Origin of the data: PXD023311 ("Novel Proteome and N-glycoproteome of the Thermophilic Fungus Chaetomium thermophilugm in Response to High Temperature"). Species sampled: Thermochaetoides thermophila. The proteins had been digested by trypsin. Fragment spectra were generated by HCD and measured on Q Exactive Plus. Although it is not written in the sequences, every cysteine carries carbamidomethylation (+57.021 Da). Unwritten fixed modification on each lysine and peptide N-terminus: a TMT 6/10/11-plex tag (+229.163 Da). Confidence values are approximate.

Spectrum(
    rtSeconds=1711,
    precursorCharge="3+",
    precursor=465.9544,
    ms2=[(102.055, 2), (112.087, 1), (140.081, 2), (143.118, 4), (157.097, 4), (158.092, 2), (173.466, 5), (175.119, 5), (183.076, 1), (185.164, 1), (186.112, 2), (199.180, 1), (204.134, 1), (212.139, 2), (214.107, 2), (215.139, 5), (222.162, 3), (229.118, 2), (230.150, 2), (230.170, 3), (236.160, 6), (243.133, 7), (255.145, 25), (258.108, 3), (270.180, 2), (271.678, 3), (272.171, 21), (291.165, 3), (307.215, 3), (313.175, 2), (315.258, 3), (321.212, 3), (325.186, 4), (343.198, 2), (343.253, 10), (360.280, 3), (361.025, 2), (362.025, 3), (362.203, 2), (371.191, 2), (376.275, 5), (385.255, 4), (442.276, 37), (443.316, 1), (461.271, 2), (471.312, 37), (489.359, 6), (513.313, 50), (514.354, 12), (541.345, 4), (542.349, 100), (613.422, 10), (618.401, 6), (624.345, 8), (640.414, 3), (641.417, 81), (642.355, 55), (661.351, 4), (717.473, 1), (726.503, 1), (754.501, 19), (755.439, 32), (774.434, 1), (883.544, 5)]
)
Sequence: IQAVIEAGIPR
Assignment confidence: near certain
Alternative assignments: nothing close
Mods: only the fixed ones
Chemical formula: C60[13C]4H111N16[15N]O17
Monoisotopic mass: 1394.8448 Da
Error: -2.5 ppm
Intensity explained: 84%
Backbone bonds with an ion: 10 of 10
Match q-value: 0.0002
Source protein: Importin subunit alpha (CTHT_0052900, G0SDT2)
Organism: Chaetomium thermophilum
Order not shown by the fragments: none
Matched peaks: 175.119 (y1); 272.171 (y2); 385.255 (y3); 442.276 (y4); 513.313 (y5); 642.355 (y6); 755.439 (y7); 343.253 (b1); 471.312 (b2); 542.349 (b3); 641.417 (b4); 754.501 (b5); 883.544 (b6); 158.092 (y1-NH3); 255.145 (y2-NH3); 624.345 (y6-H2O); 315.258 (a1); 443.316 (a2); 514.354 (a3); 613.422 (a4); 726.503 (a5); 215.139 (internal IE-CO); 243.133 (internal IE); 258.108 (internal EAG); 371.191 (internal IEAG); 102.055 (immonium E); 112.087 (immonium R-NH3); 230.170 (intact tag)